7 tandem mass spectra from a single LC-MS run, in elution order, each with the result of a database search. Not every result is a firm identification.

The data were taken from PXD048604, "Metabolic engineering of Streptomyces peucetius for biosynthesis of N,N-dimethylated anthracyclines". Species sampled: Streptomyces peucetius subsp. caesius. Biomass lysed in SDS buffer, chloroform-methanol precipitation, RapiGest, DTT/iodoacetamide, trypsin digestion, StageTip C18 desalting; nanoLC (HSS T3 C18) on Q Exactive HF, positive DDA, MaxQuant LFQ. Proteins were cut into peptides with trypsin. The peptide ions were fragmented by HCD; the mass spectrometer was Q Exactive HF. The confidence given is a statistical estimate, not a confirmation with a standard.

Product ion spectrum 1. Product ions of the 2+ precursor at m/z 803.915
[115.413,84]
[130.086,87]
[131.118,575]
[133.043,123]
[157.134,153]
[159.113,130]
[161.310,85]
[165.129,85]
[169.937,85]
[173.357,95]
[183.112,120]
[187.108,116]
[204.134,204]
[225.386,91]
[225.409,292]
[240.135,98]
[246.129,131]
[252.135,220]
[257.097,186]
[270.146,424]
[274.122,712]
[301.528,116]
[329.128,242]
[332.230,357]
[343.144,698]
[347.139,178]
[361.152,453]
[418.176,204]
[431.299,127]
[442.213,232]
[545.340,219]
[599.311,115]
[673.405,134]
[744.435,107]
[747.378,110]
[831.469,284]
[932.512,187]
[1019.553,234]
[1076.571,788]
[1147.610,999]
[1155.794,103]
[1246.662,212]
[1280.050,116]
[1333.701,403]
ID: LC(cam)SVAGSTSAQNVKK(cam) (prob. 65%) or LC(cam)SVAGSTSAQNVK(cam)K (prob. 5%)
Localization is not certain.
Measured neutral mass: 1605.815 Da
Annotated peaks (first sequence):
[115.413,84] "unassigned"
[130.086,87] "unassigned"
[131.118,575] "unassigned"
[133.043,123] "imm(C(cam))"
[157.134,153] "unassigned"
[159.113,130] "unassigned"
[161.310,85] "unassigned"
[165.129,85] "unassigned"
[169.937,85] "unassigned"
[173.357,95] "unassigned"
[183.112,120] "unassigned"
[187.108,116] "y1-NH3"
[204.134,204] "y1"
[225.386,91] "unassigned"
[225.409,292] "unassigned"
[240.135,98] "unassigned"
[246.129,131] "a2"
[252.135,220] "unassigned"
[257.097,186] "unassigned"
[270.146,424] "unassigned"
[274.122,712] "b2"
[301.528,116] "unassigned"
[329.128,242] "int C(cam)SV-H2O"
[332.230,357] "y2"
[343.144,698] "b3-H2O"
[347.139,178] "int C(cam)SV"
[361.152,453] "b3"
[418.176,204] "int C(cam)SVA"
[431.299,127] "y3"
[442.213,232] "b4-H2O"
[545.340,219] "y4"
[599.311,115] "unassigned"
[673.405,134] "y5"
[744.435,107] "y6"
[747.378,110] "y14++"
[831.469,284] "y7"
[932.512,187] "y8"
[1019.553,234] "y9"
[1076.571,788] "y10"
[1147.610,999] "y11"
[1155.794,103] "unassigned"
[1246.662,212] "y12"
[1280.050,116] "unassigned"
[1333.701,403] "y13"

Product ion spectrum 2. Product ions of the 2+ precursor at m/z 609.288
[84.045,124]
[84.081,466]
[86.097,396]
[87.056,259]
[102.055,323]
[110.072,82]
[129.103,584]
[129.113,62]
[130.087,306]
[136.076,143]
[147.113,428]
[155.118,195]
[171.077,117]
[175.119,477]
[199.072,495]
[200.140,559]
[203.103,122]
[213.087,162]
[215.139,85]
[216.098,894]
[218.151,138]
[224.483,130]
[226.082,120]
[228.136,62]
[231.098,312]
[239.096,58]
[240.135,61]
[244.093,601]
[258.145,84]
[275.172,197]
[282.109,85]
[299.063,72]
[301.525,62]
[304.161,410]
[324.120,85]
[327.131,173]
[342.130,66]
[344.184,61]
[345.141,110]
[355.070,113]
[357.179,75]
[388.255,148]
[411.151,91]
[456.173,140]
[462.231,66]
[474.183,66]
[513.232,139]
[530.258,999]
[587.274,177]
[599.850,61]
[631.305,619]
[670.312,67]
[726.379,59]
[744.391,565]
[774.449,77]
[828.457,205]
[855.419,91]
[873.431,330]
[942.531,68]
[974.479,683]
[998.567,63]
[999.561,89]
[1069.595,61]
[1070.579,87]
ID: (cam)-GETELTPEER (prob. 65%) or GE(cam)TELTPEER (prob. 5%)
Localization is not certain.
Measured neutral mass: 1216.561 Da
Annotated peaks (first sequence):
[84.045,124] "imm(E-H2O)"
[84.081,466] "unassigned"
[86.097,396] "imm(L/I)"
[87.056,259] "a1"
[102.055,323] "imm(E)"
[110.072,82] "unassigned"
[129.103,584] "unassigned"
[129.113,62] "imm(R)"
[130.087,306] "unassigned"
[136.076,143] "unassigned"
[147.113,428] "unassigned"
[155.118,195] "unassigned"
[171.077,117] "unassigned"
[175.119,477] "y1"
[199.072,495] "unassigned"
[200.140,559] "unassigned"
[203.103,122] "int ET-CO"
[213.087,162] "int ET-H2O"
[215.139,85] "int LT"
[216.098,894] "a2"
[218.151,138] "unassigned"
[224.483,130] "unassigned"
[226.082,120] "b2-H2O"
[228.136,62] "unassigned"
[231.098,312] "int ET"
[239.096,58] "unassigned"
[240.135,61] "unassigned"
[244.093,601] "b2"
[258.145,84] "unassigned"
[275.172,197] "unassigned"
[282.109,85] "unassigned"
[299.063,72] "unassigned"
[301.525,62] "unassigned"
[304.161,410] "y2"
[324.120,85] "unassigned"
[327.131,173] "b3-H2O"
[342.130,66] "unassigned"
[344.184,61] "int TEL"
[345.141,110] "b3"
[355.070,113] "unassigned"
[357.179,75] "unassigned"
[388.255,148] "unassigned"
[411.151,91] "unassigned"
[456.173,140] "b4-H2O"
[462.231,66] "unassigned"
[474.183,66] "b4"
[513.232,139] "y4-NH3"
[530.258,999] "y4"
[587.274,177] "unassigned"
[599.850,61] "unassigned"
[631.305,619] "y5"
[670.312,67] "b6-H2O"
[726.379,59] "y6-H2O"
[744.391,565] "y6"
[774.449,77] "unassigned"
[828.457,205] "unassigned"
[855.419,91] "y7-H2O"
[873.431,330] "y7"
[942.531,68] "unassigned"
[974.479,683] "y8"
[998.567,63] "unassigned"
[999.561,89] "unassigned"
[1069.595,61] "unassigned"
[1070.579,87] "unassigned"

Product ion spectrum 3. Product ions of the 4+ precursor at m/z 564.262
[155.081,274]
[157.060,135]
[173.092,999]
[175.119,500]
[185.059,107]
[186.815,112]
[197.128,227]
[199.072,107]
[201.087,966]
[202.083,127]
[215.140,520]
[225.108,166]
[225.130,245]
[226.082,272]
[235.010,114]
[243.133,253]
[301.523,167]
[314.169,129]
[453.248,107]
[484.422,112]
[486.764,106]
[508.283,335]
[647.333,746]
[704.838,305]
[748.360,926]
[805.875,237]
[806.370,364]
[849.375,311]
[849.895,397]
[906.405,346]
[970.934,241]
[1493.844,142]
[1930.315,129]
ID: AEIENSDSDYDREK(cam)LQER (prob. 50%) or AEIENSDSDYDREKLQE(cam)R (prob. 10%) or AEIENSDSDYDRE(cam)KLQER (prob. 10%)
Localization is not certain.
Measured neutral mass: 2253.019 Da
Annotated peaks (first sequence):
[155.081,274] "unassigned"
[157.060,135] "unassigned"
[173.092,999] "a2"
[175.119,500] "y1"
[185.059,107] "unassigned"
[186.815,112] "unassigned"
[197.128,227] "unassigned"
[199.072,107] "unassigned"
[201.087,966] "b2"
[202.083,127] "int NS"
[215.140,520] "int EI-CO"
[225.108,166] "unassigned"
[225.130,245] "unassigned"
[226.082,272] "unassigned"
[235.010,114] "unassigned"
[243.133,253] "int EI"
[301.523,167] "unassigned"
[314.169,129] "b3"
[453.248,107] "unassigned"
[484.422,112] "unassigned"
[486.764,106] "unassigned"
[508.283,335] "y7++"
[647.333,746] "y9++"
[704.838,305] "y10++"
[748.360,926] "y11++"
[805.875,237] "y12++"
[806.370,364] "y12++ iso1"
[849.375,311] "y13++"
[849.895,397] "unassigned"
[906.405,346] "y14++"
[970.934,241] "y15++"
[1493.844,142] "unassigned"
[1930.315,129] "unassigned"

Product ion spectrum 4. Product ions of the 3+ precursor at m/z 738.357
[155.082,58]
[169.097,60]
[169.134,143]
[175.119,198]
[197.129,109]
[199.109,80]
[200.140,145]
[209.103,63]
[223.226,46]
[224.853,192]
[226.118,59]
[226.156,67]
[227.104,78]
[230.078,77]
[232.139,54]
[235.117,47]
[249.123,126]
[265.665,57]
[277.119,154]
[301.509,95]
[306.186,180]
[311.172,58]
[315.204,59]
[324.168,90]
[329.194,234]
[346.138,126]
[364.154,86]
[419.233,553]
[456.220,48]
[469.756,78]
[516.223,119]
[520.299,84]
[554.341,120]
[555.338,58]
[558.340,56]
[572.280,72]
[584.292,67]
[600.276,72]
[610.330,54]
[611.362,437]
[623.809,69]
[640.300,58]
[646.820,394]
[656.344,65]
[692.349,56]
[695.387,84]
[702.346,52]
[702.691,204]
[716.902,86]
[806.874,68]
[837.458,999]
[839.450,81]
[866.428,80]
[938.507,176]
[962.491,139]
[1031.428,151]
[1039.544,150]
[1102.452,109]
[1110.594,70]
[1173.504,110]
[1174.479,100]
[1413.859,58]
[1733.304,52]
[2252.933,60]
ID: FESVHAMNDAATTPEGPKPGR via the M+1 peak (prob. 99%)
PTMs: none; Protein: LexA repressor (lexA, A0ABY6IGQ7); Measured neutral mass: 2212.049 Da (M+1 peak)
Annotated peaks:
[155.082,58] "int GP"
[169.097,60] "unassigned"
[169.134,143] "unassigned"
[175.119,198] "y1"
[197.129,109] "unassigned"
[199.109,80] "int TP"
[200.140,145] "unassigned"
[209.103,63] "int HA"
[223.226,46] "unassigned"
[224.853,192] "unassigned"
[226.118,59] "unassigned"
[226.156,67] "int PK"
[227.104,78] "int PE"
[230.078,77] "int ND"
[232.139,54] "y2"
[235.117,47] "unassigned"
[249.123,126] "a2"
[265.665,57] "unassigned"
[277.119,154] "b2"
[301.509,95] "unassigned"
[306.186,180] "y6++"
[311.172,58] "unassigned"
[315.204,59] "unassigned"
[324.168,90] "int SVH"
[329.194,234] "y3"
[346.138,126] "b3-H2O"
[364.154,86] "b3"
[419.233,553] "y8++"
[456.220,48] "unassigned"
[469.756,78] "y9++"
[516.223,119] "b9++"
[520.299,84] "unassigned"
[554.341,120] "y5"
[555.338,58] "unassigned"
[558.340,56] "unassigned"
[572.280,72] "a5"
[584.292,67] "unassigned"
[600.276,72] "b5"
[610.330,54] "unassigned"
[611.362,437] "y6"
[623.809,69] "unassigned"
[640.300,58] "unassigned"
[646.820,394] "unassigned"
[656.344,65] "unassigned"
[692.349,56] "unassigned"
[695.387,84] "unassigned"
[702.346,52] "unassigned"
[702.691,204] "unassigned"
[716.902,86] "unassigned"
[806.874,68] "unassigned"
[837.458,999] "y8"
[839.450,81] "unassigned"
[866.428,80] "y17-H2O++"
[938.507,176] "y9"
[962.491,139] "unassigned"
[1031.428,151] "b9"
[1039.544,150] "y10"
[1102.452,109] "b10"
[1110.594,70] "y11"
[1173.504,110] "b11"
[1174.479,100] "unassigned"
[1413.859,58] "unassigned"
[1733.304,52] "unassigned"
[2252.933,60] "unassigned"

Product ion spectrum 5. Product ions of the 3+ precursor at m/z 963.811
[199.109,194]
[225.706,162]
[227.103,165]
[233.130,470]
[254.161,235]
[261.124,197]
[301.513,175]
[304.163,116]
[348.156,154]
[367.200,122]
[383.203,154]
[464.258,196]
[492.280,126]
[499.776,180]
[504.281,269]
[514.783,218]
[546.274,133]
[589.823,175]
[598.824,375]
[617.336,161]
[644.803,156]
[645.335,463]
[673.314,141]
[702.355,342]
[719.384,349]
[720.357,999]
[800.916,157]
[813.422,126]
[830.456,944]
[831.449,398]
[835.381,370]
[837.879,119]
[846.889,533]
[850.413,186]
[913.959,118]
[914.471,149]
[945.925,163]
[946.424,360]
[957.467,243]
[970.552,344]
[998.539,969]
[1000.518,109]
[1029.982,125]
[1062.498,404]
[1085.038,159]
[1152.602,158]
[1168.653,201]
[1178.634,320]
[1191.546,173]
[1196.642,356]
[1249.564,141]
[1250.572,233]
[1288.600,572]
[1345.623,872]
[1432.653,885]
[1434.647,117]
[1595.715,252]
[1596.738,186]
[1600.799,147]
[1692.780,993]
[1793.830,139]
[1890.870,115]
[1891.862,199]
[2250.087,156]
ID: RPEYVGKPAPTPYSGPEVQDSETVER via the M+1 peak (prob. 99%)
PTMs: none; Measured neutral mass: 2888.411 Da (M+1 peak)
Annotated peaks:
[199.109,194] "int PT"
[225.706,162] "unassigned"
[227.103,165] "int PE"
[233.130,470] "int PY-CO"
[254.161,235] "b2"
[261.124,197] "int PY"
[301.513,175] "unassigned"
[304.163,116] "y2"
[348.156,154] "int PYS"
[367.200,122] "int PAPT"
[383.203,154] "b3"
[464.258,196] "b8++"
[492.280,126] "unassigned"
[499.776,180] "b9++"
[504.281,269] "y4"
[514.783,218] "unassigned"
[546.274,133] "b4"
[589.823,175] "b11-H2O++"
[598.824,375] "b11++"
[617.336,161] "a5"
[644.803,156] "y11++"
[645.335,463] "b5"
[673.314,141] "y12++"
[702.355,342] "b6"
[719.384,349] "unassigned"
[720.357,999] "y6"
[800.916,157] "b15++"
[813.422,126] "b7-NH3"
[830.456,944] "b7"
[831.449,398] "unassigned"
[835.381,370] "y7"
[837.879,119] "y15-H2O++"
[846.889,533] "y15++"
[850.413,186] "unassigned"
[913.959,118] "b17++"
[914.471,149] "unassigned"
[945.925,163] "y17++"
[946.424,360] "y8-NH3"
[957.467,243] "prec-H2O+++"
[970.552,344] "a9"
[998.539,969] "b9"
[1000.518,109] "unassigned"
[1029.982,125] "y19++"
[1062.498,404] "y9"
[1085.038,159] "b20++"
[1152.602,158] "unassigned"
[1168.653,201] "a11"
[1178.634,320] "b11-H2O"
[1191.546,173] "y10"
[1196.642,356] "b11"
[1249.564,141] "unassigned"
[1250.572,233] "unassigned"
[1288.600,572] "y11"
[1345.623,872] "y12"
[1432.653,885] "y13"
[1434.647,117] "unassigned"
[1595.715,252] "y14"
[1596.738,186] "unassigned"
[1600.799,147] "b15"
[1692.780,993] "y15"
[1793.830,139] "y16"
[1890.870,115] "y17"
[1891.862,199] "y17 iso1"
[2250.087,156] "unassigned"

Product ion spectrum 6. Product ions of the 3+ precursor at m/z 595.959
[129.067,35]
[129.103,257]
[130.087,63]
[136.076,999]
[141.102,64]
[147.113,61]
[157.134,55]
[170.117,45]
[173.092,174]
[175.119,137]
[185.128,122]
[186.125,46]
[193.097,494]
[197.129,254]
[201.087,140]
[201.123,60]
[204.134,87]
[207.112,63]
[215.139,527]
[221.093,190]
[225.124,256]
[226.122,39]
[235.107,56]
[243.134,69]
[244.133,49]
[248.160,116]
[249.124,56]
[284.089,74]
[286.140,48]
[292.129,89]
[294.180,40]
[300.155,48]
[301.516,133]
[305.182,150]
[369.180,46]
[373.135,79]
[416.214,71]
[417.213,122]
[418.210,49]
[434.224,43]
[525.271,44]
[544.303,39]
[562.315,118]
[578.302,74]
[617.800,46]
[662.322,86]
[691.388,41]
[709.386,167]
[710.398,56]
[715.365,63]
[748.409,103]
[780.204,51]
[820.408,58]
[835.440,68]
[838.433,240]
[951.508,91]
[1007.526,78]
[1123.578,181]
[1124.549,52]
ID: ELGYAEGDIEFKE(cam)TK (prob. 70%)
Measured neutral mass: 1784.855 Da
Annotated peaks:
[129.067,35] "unassigned"
[129.103,257] "y1-H2O"
[130.087,63] "y1-NH3"
[136.076,999] "imm(Y)"
[141.102,64] "unassigned"
[147.113,61] "y1"
[157.134,55] "unassigned"
[170.117,45] "unassigned"
[173.092,174] "int AE-CO"
[175.119,137] "unassigned"
[185.128,122] "unassigned"
[186.125,46] "unassigned"
[193.097,494] "int GY-CO"
[197.129,254] "unassigned"
[201.087,140] "int AE"
[201.123,60] "unassigned"
[204.134,87] "unassigned"
[207.112,63] "int YA-CO"
[215.139,527] "a2"
[221.093,190] "int GY"
[225.124,256] "b2-H2O"
[226.122,39] "unassigned"
[235.107,56] "int YA"
[243.134,69] "b2"
[244.133,49] "unassigned"
[248.160,116] "y2"
[249.124,56] "unassigned"
[284.089,74] "unassigned"
[286.140,48] "int GDI"
[292.129,89] "int GYA"
[294.180,40] "unassigned"
[300.155,48] "b3"
[301.516,133] "unassigned"
[305.182,150] "unassigned"
[369.180,46] "unassigned"
[373.135,79] "int AEGD"
[416.214,71] "y3-H2O"
[417.213,122] "unassigned"
[418.210,49] "unassigned"
[434.224,43] "y3"
[525.271,44] "unassigned"
[544.303,39] "y4-H2O"
[562.315,118] "y4"
[578.302,74] "unassigned"
[617.800,46] "y10-H2O++"
[662.322,86] "y11++"
[691.388,41] "unassigned"
[709.386,167] "y5"
[710.398,56] "unassigned"
[715.365,63] "unassigned"
[748.409,103] "unassigned"
[780.204,51] "unassigned"
[820.408,58] "y6-H2O"
[835.440,68] "unassigned"
[838.433,240] "y6"
[951.508,91] "y7"
[1007.526,78] "unassigned"
[1123.578,181] "unassigned"
[1124.549,52] "unassigned"

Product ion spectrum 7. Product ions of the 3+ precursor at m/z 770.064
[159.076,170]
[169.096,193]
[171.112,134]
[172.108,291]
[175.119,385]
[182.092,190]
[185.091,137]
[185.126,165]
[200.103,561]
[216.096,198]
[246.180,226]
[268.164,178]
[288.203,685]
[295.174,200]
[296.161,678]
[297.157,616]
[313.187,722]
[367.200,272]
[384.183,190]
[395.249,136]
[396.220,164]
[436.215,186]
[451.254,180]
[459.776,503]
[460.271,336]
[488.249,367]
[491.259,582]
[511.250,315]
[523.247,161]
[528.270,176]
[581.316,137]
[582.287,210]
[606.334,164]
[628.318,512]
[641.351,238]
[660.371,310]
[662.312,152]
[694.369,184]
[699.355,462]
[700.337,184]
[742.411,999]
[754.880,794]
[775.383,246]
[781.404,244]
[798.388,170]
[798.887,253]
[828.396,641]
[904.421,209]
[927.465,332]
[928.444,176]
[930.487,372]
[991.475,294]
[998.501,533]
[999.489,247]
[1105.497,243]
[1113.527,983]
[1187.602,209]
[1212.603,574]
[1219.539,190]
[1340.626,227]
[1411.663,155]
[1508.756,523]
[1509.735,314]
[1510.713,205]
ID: QALASAGLSPAQVDAVEAHGTGTR via the M+1 peak (prob. 99%)
PTMs: none; Measured neutral mass: 2307.170 Da (M+1 peak)
Annotated peaks:
[159.076,170] "int AS"
[169.096,193] "int PA"
[171.112,134] "int GL"
[172.108,291] "a2"
[175.119,385] "y1"
[182.092,190] "b2-H2O"
[185.091,137] "int SP"
[185.126,165] "unassigned"
[200.103,561] "b2"
[216.096,198] "int SAG"
[246.180,226] "unassigned"
[268.164,178] "unassigned"
[288.203,685] "unassigned"
[295.174,200] "b3-H2O"
[296.161,678] "b3-NH3"
[297.157,616] "int PAQ"
[313.187,722] "b3"
[367.200,272] "b4-NH3"
[384.183,190] "unassigned"
[395.249,136] "unassigned"
[396.220,164] "unassigned"
[436.215,186] "unassigned"
[451.254,180] "unassigned"
[459.776,503] "unassigned"
[460.271,336] "unassigned"
[488.249,367] "unassigned"
[491.259,582] "y5"
[511.250,315] "int PAQVD"
[523.247,161] "unassigned"
[528.270,176] "unassigned"
[581.316,137] "unassigned"
[582.287,210] "b7-NH3"
[606.334,164] "unassigned"
[628.318,512] "y6"
[641.351,238] "unassigned"
[660.371,310] "unassigned"
[662.312,152] "y13-NH3++"
[694.369,184] "unassigned"
[699.355,462] "y7"
[700.337,184] "unassigned"
[742.411,999] "unassigned"
[754.880,794] "y15++"
[775.383,246] "unassigned"
[781.404,244] "unassigned"
[798.388,170] "y16++"
[798.887,253] "y16++ iso1"
[828.396,641] "y8"
[904.421,209] "unassigned"
[927.465,332] "y9"
[928.444,176] "unassigned"
[930.487,372] "unassigned"
[991.475,294] "unassigned"
[998.501,533] "y10"
[999.489,247] "unassigned"
[1105.497,243] "unassigned"
[1113.527,983] "y11"
[1187.602,209] "unassigned"
[1212.603,574] "y12"
[1219.539,190] "unassigned"
[1340.626,227] "unassigned"
[1411.663,155] "unassigned"
[1508.756,523] "y15"
[1509.735,314] "unassigned"
[1510.713,205] "unassigned"